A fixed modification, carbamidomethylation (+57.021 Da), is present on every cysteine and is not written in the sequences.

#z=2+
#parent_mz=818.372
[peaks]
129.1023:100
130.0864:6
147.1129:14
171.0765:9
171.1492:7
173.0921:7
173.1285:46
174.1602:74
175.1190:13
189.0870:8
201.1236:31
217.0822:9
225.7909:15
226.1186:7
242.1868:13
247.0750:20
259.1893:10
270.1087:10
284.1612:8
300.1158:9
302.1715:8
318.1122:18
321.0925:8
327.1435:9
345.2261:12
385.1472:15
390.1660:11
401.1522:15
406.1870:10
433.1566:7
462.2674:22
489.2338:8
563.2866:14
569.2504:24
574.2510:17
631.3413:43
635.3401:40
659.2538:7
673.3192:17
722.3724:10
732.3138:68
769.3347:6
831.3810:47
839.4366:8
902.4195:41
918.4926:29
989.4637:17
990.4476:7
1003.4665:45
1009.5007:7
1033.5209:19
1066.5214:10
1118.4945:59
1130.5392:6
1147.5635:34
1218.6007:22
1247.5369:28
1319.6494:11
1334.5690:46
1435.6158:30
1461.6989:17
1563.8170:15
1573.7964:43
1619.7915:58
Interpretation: SLTSEDTAVYYCAR - 99%
Elemental formula: C69H106N18O26S | Theoretical neutral mass: 1634.7246 Da
Peak annotations:
- 732.3138: y5
- 1118.4945: y9
- 831.3810: y6
- 173.1285: a2
- 1334.5690: y11
- 1003.4665: y8
- 902.4195: y7
- 201.1236: b2
- 1435.6158: y12
- 1247.5369: y10
- 569.2504: y4
- 175.1190: y1
- 406.1870: y3
- 302.1715: b3
- 284.1612: b3-H2O
- 433.1566: TSED internal

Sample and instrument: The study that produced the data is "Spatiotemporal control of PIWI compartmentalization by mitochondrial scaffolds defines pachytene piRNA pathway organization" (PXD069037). In terms of species, the sample is from Mus musculus. Experimental condition: material: testis; genotype: wild type; time: adult; extract: immunoprecipitate. Digestion: trypsin. The mass spectrometer used for acquisition was Q Exactive. Fragments with a clear isotope pattern were recalculated as singly charged ions.